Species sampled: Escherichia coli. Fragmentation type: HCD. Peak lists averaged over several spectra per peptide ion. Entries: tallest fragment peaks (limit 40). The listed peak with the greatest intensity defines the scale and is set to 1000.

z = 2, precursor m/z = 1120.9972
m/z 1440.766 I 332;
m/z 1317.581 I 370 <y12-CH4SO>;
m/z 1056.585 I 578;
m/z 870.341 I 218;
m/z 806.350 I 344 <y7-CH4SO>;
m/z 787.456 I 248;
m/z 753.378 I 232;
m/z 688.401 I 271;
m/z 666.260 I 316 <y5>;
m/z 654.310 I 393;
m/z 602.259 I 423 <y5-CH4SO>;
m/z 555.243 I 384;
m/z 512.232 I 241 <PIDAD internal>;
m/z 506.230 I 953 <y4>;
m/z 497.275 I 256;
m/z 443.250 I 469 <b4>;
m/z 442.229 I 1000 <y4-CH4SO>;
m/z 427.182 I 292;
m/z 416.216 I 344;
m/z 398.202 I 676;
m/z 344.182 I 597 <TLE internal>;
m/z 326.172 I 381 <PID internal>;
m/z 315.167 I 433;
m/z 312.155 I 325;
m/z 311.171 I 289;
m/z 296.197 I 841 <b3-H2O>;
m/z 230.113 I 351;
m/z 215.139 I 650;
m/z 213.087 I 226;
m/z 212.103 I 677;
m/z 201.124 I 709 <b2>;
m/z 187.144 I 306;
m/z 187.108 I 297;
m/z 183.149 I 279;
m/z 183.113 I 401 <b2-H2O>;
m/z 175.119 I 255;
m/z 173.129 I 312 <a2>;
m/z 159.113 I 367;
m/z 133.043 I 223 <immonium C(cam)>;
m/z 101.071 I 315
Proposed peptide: VTLELSGC(+57.02)PIDADGFC(+57.02)PM(+15.99)DK [90%]
PTMs: carbamidomethylation on C8, carbamidomethylation on C16 and oxidation on M18 | Elemental formula: C94H149N23O34S3 | Calculated monoisotopic mass: 2239.9799 Da | Matched intensity: 46% | Bonds covered: 4 of 19 | From protein: Glucose-1-phosphatase (agp, P19926) | Location: 384-403 | Organism: Escherichia coli